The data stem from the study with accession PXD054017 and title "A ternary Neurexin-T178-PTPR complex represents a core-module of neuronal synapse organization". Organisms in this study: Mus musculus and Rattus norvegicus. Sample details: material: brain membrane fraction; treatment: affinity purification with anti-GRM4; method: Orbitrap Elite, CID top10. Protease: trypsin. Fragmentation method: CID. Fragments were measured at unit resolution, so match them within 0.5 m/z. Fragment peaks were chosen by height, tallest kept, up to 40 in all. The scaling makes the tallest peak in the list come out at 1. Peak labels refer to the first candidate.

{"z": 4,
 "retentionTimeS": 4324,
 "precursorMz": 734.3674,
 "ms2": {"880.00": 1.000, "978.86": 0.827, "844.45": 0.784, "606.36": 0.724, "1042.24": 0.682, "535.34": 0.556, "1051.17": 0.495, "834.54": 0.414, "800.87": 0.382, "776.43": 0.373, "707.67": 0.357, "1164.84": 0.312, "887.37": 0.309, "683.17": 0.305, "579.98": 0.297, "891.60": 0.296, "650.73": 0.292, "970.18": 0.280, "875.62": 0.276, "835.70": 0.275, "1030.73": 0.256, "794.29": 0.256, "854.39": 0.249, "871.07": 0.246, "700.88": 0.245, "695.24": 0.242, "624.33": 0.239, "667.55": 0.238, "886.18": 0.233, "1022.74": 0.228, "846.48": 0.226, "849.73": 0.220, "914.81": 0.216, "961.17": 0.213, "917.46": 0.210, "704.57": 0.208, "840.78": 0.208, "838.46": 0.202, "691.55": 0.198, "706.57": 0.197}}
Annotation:
mz,ion
535.34,y4
606.36,y5 +A
834.54,y7 +VE
891.60,y8 +G
1164.84,y11 +GES
707.67,y13(2+) +SY
800.87,y15(2+) +EG
844.45,y16(2+) +S
880.00,y17(2+) +A
1030.73,y20(2+) +STL
776.43,b6
875.62,b7 +V
624.33,b11(2+)
886.18,b16(2+)
914.81,b17(2+) +G
1022.74,b19(2+) +ES
1051.17,b20(2+) +G
970.18,b18-H2O(2+)
1042.24,b20-H2O(2+)
978.86,b18(2+) or y9
835.70,y7 iso1
Matches:
1. ALKWNYVSTLASEGSYGESGVEAFIQK, 99%
Formula: C133H200N32O43
Calculated monoisotopic mass: 2933.4447 Da
Matched intensity: 67%
Cleavages seen: 12 of 26
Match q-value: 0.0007
Precursor neutral mass: 2933.440 Da
Order not fixed by the main ion series: A1-Y6, S8-L10, E13-G14, S15-Y16, E18-S19, V21-E22, F24-K27